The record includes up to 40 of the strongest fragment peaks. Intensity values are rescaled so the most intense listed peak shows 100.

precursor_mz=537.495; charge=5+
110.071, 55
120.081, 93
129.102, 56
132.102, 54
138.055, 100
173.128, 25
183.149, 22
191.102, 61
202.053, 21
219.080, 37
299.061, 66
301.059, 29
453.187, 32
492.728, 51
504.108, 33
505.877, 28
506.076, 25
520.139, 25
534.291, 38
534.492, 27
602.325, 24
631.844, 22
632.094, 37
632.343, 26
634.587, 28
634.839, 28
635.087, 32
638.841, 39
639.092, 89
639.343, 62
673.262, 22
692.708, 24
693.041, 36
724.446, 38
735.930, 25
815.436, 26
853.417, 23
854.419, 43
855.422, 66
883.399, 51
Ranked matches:
* IQRTPKIQVYSRHPAENGKSNFL, probability 60%
Observed mass: 2682.439 Da
What each peak is: Imm-H (110.071), Imm-F (120.081), y1 (132.102), b18+++ (692.708), b18+++ 13C (693.041), b6 (724.446), b12++ (735.930)

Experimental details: The sample originates from Homo sapiens. Sample conditions: run type: fraction series; strain: SK-N-MC expressing HLA-A*02:01; material: cells; health: Ewing sarcoma; treatment: interferon gamma; dose: 100 IU/mL; time: 24 h; extract: HLA class I peptides (bb7.2 immunoprecipitation); fraction: 9. Keep in mind that nobody digested this sample with a protease before measuring it. Instrument used: Orbitrap Fusion. Fragmentation used: HCD.